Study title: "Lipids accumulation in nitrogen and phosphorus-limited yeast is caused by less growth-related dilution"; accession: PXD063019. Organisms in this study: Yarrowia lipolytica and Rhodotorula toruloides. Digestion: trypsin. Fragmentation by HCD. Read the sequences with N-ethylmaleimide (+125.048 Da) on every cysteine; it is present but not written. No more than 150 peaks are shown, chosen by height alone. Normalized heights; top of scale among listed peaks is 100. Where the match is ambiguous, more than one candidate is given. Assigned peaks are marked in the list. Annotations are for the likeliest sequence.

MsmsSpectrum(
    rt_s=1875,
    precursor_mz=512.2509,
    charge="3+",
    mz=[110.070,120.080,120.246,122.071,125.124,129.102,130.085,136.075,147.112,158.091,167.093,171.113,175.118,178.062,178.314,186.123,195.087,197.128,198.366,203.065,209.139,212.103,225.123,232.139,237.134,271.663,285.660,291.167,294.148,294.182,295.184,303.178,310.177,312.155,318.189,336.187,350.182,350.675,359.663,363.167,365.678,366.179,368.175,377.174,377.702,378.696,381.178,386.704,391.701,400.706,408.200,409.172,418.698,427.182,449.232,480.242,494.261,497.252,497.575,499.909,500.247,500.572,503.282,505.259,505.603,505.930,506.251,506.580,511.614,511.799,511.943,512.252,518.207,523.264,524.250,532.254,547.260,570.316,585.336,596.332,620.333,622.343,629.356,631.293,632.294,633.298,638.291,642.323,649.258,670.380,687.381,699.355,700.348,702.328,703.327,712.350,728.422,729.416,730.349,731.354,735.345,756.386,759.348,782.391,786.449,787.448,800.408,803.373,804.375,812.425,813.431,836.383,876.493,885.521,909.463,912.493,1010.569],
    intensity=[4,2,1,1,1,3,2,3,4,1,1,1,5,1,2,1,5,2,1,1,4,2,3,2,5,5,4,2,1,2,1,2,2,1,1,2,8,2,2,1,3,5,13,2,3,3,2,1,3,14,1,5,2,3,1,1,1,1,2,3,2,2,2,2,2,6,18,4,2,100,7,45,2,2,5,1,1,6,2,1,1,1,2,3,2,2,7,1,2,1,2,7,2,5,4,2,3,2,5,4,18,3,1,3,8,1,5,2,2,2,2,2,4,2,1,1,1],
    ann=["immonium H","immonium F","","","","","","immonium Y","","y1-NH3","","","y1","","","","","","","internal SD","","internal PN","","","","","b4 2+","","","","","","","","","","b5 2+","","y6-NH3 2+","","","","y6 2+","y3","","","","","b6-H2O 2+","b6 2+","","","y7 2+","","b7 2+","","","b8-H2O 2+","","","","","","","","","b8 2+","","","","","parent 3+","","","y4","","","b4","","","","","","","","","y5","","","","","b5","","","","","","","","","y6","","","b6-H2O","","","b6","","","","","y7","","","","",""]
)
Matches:
1. YRLHETPNFSDR (0.99)
Explained intensity: 38%
Bonds covered: 7 of 11
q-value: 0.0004
Measured neutral mass: 1533.731 Da
Order taken from the database: Y1-H4, S10-D11